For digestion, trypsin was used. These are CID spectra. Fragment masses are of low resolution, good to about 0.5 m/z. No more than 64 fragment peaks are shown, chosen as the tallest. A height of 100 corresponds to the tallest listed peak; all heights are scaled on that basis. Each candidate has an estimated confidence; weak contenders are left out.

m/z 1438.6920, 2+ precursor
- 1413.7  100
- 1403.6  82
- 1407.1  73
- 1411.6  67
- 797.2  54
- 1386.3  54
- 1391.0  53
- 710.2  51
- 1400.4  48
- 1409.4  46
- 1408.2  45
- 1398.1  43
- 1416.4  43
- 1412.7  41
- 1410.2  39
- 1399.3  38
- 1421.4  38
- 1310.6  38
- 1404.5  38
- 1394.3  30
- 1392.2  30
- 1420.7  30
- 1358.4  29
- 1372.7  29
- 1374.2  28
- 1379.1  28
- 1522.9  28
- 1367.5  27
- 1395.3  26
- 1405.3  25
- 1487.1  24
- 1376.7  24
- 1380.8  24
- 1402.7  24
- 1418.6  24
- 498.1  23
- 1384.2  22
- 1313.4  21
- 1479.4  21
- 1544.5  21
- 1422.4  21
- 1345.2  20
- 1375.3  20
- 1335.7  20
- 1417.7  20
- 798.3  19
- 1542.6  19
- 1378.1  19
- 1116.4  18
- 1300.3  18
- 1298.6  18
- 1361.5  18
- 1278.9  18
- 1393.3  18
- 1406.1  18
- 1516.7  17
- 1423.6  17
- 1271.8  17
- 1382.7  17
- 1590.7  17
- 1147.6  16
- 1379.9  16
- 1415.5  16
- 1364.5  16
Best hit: (ac)-ASSPETLQFLSQC(cam)FLNTLSPDPEPR [low]
Peak identities: 498.1 -> y4+; 710.2 -> y6+; 797.2 -> y7+; 798.3 -> y7+ iso1; 1116.4 -> b10+